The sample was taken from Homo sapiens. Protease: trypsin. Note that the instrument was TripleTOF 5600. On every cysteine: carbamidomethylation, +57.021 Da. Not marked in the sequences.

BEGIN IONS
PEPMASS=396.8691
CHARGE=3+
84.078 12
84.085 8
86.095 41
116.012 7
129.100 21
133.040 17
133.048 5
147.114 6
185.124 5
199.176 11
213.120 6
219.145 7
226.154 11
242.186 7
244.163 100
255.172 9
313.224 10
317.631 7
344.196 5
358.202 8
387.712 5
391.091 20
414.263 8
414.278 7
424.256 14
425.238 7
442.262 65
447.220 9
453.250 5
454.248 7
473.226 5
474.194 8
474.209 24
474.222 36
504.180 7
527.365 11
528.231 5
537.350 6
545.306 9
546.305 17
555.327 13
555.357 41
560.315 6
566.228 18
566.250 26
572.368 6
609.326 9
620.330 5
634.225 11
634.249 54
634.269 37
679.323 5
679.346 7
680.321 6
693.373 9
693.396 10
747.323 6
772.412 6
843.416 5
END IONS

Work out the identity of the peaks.
147.114 [y1], 244.163 [y2], 474.222 [y4], 634.249 [y5], 317.631 [y5++], 747.323 [y6], 474.209 [y8++], 242.186 [b2], 313.224 [b3], 442.262 [b4], 555.357 [b5], 473.226 [b8++], 226.154 [y2-H2O], 424.256 [b4-H2O], 425.238 [b4-NH3], 213.120 [b4-NH3++], 391.091 [internal CDD], 86.095 [Imm-L/I]

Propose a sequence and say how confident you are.
KIAELCDDPK
Match confidence: 0.99

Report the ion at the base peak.
The ion y2 gives the peak at m/z 244.163; it corresponds to the last 2 residues (PK), charge 1+.

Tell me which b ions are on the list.
b2, b3, b4, b5 and b8.